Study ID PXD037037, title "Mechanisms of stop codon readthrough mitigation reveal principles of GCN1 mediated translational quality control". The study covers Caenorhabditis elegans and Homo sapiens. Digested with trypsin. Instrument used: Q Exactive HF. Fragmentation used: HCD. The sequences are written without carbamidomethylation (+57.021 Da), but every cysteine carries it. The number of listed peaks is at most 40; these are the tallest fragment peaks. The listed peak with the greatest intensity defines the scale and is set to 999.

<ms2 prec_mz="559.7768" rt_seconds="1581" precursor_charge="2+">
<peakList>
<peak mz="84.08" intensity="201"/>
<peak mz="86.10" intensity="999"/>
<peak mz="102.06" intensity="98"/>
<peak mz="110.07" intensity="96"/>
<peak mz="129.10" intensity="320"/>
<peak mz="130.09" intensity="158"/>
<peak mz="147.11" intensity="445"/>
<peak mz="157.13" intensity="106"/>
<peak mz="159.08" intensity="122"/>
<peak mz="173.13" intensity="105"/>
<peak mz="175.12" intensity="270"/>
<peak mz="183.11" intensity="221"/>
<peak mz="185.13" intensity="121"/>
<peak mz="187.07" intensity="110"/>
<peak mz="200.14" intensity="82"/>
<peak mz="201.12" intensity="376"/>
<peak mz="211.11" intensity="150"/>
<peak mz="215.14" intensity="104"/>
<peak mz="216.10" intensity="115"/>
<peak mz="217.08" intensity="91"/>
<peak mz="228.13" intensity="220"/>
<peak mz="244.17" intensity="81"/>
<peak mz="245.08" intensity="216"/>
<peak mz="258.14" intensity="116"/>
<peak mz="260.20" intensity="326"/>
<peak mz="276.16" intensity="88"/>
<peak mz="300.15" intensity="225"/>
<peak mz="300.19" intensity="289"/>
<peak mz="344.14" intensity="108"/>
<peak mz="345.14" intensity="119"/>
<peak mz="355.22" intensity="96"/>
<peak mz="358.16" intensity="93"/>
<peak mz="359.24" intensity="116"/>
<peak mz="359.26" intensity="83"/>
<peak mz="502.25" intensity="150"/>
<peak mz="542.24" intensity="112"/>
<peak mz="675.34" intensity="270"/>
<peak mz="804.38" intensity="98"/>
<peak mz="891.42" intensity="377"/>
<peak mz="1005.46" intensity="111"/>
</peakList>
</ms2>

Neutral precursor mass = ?
It comes to 1117.539 Da, via (m/z − 1.00728) × 2.

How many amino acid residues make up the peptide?
Residues: 10.

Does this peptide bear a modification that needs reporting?
Negative.

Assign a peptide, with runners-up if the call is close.
LNSENSDLAR, probability 99%

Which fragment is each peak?
mz,ion
86.10,imm. L/I
891.42,y8
175.12,y1
675.34,y6
300.15,int. DLA
228.13,b2
211.11,b2-17
359.24,y3
1005.46,y9
804.38,y7
102.06,imm. E
200.14,a2

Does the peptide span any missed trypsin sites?
It has none.

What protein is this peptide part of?
Myosin-2 (myo-2, P12845, Caenorhabditis elegans), residues 1296 to 1305.

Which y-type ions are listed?
y1, y3, y6, y7, y8 and y9.

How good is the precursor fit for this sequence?
The m/z calculates to 559.7755, so the error is +2.4 ppm.